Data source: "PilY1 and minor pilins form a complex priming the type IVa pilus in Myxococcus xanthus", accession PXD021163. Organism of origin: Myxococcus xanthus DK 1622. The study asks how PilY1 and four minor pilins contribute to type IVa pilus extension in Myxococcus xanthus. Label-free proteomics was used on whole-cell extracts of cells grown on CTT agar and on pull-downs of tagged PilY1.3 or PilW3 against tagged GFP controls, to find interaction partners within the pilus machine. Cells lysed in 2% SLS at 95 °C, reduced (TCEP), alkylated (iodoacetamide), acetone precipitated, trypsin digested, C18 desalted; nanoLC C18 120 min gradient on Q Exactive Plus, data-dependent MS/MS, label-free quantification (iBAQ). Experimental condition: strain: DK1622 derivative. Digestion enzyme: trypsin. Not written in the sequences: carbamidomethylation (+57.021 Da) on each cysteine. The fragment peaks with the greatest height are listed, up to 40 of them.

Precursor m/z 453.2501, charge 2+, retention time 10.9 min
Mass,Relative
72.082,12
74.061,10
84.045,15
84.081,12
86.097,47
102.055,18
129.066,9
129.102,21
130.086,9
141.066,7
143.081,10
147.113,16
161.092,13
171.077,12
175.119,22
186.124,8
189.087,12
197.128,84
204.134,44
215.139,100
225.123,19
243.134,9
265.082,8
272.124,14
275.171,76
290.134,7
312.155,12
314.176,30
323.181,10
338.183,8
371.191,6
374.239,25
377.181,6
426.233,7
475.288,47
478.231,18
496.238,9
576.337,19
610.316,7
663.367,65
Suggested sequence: ELSTTVAGK (prob. 99%)
Modified residues: none
Theoretical neutral mass: 904.4866 Da
Precursor mass error: -1.0 ppm
Share of listed intensity explained: 75%
Backbone bonds with an ion: 7 of 8
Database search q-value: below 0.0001
Source protein: Lipoprotein (MXAN_6658, Q1CXU8)
Species: Myxococcus xanthus
Explained peaks:
m/z 215.139: a_2
m/z 275.171: y_3
m/z 663.367: y_7
m/z 475.288: y_5
m/z 86.097: Imm-L/I
m/z 204.134: y_2
m/z 374.239: y_4
m/z 129.102: y_1-H2O
m/z 225.123: b_2-H2O
m/z 576.337: y_6
m/z 102.055: a_1
m/z 147.113: y_1
m/z 84.045: Imm-E-H2O
m/z 272.124: int STT-H2O
m/z 161.092: int ST-CO
m/z 312.155: b_3-H2O
m/z 171.077: int ST-H2O
m/z 84.081: Imm-K-NH3
m/z 72.082: Imm-V
m/z 189.087: int ST
m/z 323.181: y_7-H2O(2+)
m/z 74.061: Imm-T
m/z 243.134: b_2
m/z 130.086: y_1-NH3
m/z 129.066: int AG
m/z 186.124: y_2-H2O
m/z 290.134: int STT